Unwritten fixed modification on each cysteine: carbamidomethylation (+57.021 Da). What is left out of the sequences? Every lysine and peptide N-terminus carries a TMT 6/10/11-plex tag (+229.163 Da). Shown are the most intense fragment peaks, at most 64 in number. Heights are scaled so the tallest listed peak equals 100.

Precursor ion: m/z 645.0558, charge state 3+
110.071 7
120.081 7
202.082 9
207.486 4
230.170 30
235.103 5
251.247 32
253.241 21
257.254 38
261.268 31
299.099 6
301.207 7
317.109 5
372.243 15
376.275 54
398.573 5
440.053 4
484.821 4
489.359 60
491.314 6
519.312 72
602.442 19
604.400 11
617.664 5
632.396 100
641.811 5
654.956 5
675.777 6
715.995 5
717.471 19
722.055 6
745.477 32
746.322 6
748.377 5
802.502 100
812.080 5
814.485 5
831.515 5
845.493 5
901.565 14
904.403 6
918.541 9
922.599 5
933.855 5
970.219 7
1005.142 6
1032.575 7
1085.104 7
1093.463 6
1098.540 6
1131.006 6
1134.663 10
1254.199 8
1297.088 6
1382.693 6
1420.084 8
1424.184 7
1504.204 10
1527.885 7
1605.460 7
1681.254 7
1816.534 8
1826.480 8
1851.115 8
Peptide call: AAFLLGVNSNDLLK
Probability correct: 0.99
Modifications: only the fixed ones
Formula: C83[13C]8H151N19[15N]2O24
Theoretical neutral mass: 1932.1450 Da
Precursor error: +0.3 ppm
Intensity explained: 62%
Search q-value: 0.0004
Observed mass: 1932.146 Da
Fragment matches:
120.081 → immonium F
202.082 → internal-NS
230.170 → intact tag
299.099 → internal-SND-H2O
301.207 → b(1)
317.109 → internal-SND
372.243 → b(2)
376.275 → y(1)
489.359 → y(2)
491.314 → a(3)
519.312 → b(3)
602.442 → y(3)
604.400 → a(4)
632.396 → b(4)
717.471 → y(4)
745.477 → b(5)
802.502 → b(6)
814.485 → y(5)-NH3
831.515 → y(5)
901.565 → b(7)
918.541 → y(6)
1032.575 → y(7)

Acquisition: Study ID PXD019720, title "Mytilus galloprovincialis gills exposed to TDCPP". Species of origin: Mytilus galloprovincialis. The sample: run type: fraction series; material: gills; mixed conditions: control, solvent control (acetone) and TDCPP 10 µg/L at 7 and 28 days; extract: high pH reversed-phase peptide fraction; fraction: fraction 8. Proteins were cut into peptides with trypsin. What were the spectra measured on? LTQ Orbitrap Elite.